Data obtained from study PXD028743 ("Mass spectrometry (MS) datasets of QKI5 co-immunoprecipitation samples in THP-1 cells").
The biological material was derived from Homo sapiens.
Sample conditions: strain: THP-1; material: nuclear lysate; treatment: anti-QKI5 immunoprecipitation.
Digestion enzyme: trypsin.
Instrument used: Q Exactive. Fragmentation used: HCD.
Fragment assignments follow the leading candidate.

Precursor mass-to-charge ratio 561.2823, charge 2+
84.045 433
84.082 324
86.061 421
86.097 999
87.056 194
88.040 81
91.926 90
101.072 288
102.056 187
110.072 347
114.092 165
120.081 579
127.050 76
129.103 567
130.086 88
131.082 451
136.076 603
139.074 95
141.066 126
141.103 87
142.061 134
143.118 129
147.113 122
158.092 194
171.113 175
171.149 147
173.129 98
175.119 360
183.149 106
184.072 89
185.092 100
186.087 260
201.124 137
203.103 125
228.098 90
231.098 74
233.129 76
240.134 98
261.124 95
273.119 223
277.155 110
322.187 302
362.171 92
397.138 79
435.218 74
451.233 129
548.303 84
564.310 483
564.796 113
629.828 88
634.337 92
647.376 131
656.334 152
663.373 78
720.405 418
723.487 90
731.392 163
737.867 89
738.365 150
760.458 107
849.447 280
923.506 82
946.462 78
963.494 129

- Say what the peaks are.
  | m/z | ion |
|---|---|
| 175.119 | y1 |
| 322.187 | y2 |
| 451.233 | y3 |
| 564.310 | y4 |
| 720.405 | y6 |
| 849.447 | y7 |
| 963.494 | y8 |
| 273.119 | b2 |
| 158.092 | y1-NH3 |
| 946.462 | y8-NH3 |
| 131.082 | a1 |
| 84.045 | imm(E-H2O) |
| 86.097 | imm(L/I) |
| 87.056 | imm(N) |
| 102.056 | imm(E) |
| 120.081 | imm(F) |

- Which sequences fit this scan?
  (+57.02)-TNEGVIEFR
Confidence: 0.85

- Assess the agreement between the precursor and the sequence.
  Calc. m/z 561.2829, error -1.1 ppm.

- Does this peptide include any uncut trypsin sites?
  Missed sites: 0.

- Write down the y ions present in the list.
  y1, y2, y3, y4, y6, y7 and y8.